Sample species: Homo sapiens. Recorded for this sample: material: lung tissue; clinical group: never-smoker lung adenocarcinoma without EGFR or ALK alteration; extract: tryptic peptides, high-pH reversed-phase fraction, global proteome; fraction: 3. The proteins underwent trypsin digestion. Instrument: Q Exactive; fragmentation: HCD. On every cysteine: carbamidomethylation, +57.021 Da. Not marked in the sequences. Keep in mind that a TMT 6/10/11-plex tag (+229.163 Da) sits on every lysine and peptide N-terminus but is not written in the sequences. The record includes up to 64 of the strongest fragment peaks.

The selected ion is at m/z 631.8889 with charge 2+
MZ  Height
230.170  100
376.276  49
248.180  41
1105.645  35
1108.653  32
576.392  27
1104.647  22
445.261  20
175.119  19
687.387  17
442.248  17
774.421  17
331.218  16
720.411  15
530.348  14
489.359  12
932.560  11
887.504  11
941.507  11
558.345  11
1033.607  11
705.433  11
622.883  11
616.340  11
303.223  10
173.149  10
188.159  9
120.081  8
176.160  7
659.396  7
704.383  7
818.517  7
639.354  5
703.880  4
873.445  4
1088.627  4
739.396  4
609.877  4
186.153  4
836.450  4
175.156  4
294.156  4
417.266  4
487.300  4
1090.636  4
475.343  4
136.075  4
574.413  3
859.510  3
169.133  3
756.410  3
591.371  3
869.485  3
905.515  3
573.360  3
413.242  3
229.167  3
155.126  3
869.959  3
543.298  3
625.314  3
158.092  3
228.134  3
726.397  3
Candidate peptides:
#1 TNLESLK | 99%
PTMs: only the fixed ones
Molecular formula: C50[13C]8H101N11[15N]2O17
Precursor mass error: -1.2 ppm
Explained intensity: 51%
Cleavages seen: 6 of 6
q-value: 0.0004
Species: Homo sapiens
Peak labels:
- 230.170: intact tag
- 376.276: y1
- 576.392: y3
- 445.261: b2
- 687.387: b4
- 774.421: b5
- 331.218: b1
- 530.348: a3
- 489.359: y2
- 932.560: y6
- 887.504: b6
- 558.345: b3
- 705.433: y4
- 622.883: precursor-H2O++
- 303.223: a1
- 659.396: a4
- 818.517: y5
- 417.266: a2
- 859.510: a6
- 756.410: b5-H2O
- 869.485: b6-H2O